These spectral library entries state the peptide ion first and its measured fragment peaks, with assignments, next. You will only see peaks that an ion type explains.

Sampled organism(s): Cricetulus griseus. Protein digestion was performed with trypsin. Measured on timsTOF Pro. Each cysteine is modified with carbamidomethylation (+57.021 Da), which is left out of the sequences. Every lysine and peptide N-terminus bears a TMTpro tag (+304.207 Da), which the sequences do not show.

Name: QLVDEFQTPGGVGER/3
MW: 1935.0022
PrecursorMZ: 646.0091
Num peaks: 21
120.082 100 imm. F
155.082 37 int(PG)
175.121 15 y1
212.103 7 int(PGG)
344.155 4 y3-NH3
405.280 3 a1
433.275 21 b1
515.261 3 y10-H2O 2+
529.331 3 b2-NH3
546.355 24 b2
574.296 12 y6
654.315 5 y7-NH3
671.345 61 y7
760.451 40 b4
772.396 15 y8
861.504 5 a5
882.444 7 y9-H2O
889.494 18 b5
900.450 7 y9
1036.562 7 b6
1047.528 3 y10
ID confidence: 0.99

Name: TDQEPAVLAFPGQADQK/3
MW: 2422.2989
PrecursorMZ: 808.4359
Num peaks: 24
101.071 5 imm. Q
120.082 19 imm. F
451.322 14 y1
521.287 10 b2
579.377 20 y2
649.343 17 b3
677.370 3 y3-NH3
694.401 11 y3
748.414 4 y4-NH3
750.396 13 a4
761.363 4 b4-NH3
765.443 20 y4
778.390 100 b4
858.410 5 b5-NH3
918.487 6 a6
946.477 58 b6
950.519 8 y6
1030.560 7 y7-NH3
1045.551 28 b7
1047.574 77 y7
1158.635 4 b8
1194.642 3 y8
1229.683 5 b9
1512.792 4 b12-H2O
ID confidence: 0.99